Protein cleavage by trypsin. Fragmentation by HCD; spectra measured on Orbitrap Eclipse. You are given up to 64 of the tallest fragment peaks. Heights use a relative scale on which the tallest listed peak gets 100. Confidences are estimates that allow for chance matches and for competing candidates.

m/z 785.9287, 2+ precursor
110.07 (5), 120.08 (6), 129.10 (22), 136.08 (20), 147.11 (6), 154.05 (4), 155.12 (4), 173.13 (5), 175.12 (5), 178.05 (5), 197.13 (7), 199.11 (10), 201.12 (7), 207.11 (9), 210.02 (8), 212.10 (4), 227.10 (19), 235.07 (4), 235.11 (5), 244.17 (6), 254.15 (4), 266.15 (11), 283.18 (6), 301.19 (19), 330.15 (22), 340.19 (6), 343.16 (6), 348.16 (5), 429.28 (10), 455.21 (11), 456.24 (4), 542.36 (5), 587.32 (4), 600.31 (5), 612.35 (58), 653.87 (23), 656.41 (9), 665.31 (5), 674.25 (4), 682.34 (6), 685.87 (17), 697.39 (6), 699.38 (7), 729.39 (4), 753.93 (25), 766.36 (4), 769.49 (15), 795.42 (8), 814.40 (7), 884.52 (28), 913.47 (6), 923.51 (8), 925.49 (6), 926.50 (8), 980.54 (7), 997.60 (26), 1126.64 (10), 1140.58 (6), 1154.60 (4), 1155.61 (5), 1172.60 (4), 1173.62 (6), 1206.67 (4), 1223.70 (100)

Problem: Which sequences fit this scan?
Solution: ISM[Oxidation]PEIDLNLKGPK
Estimated confidence: 0.99

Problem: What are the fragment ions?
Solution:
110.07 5 none
120.08 6 none
129.10 22 y1-H2O+
136.08 20 none
147.11 6 y1+
154.05 4 none
155.12 4 none
173.13 5 a2+
175.12 5 none
178.05 5 none
197.13 7 none
199.11 10 internal-PE-CO
201.12 7 b2+
207.11 9 none
210.02 8 none
212.10 4 none
227.10 19 internal-PE
235.07 4 internal-SM[Oxidation]
235.11 5 none
244.17 6 y2+
254.15 4 none
266.15 11 none
283.18 6 y3-H2O+
301.19 19 y3+
330.15 22 b3-H2O+
340.19 6 internal-PEI
343.16 6 internal-DLN
348.16 5 b3+
429.28 10 y4+
455.21 11 internal-PEID
456.24 4 none
542.36 5 y5+
587.32 4 none
600.31 5 none
612.35 58 y11++
653.87 23 y12-CH4SO++
656.41 9 y6+
665.31 5 none
674.25 4 none
682.34 6 internal-PEIDLN
685.87 17 y12++
697.39 6 y13-CH4SO++
699.38 7 none
729.39 4 y13++
753.93 25 prec-CH4SO++
766.36 4 none
769.49 15 y7+
795.42 8 none
814.40 7 none
884.52 28 y8+
913.47 6 none
923.51 8 none
925.49 6 none
926.50 8 none
980.54 7 none
997.60 26 y9+
1126.64 10 y10+
1140.58 6 none
1154.60 4 none
1155.61 5 none
1172.60 4 none
1173.62 6 none
1206.67 4 y11-NH3+
1223.70 100 y11+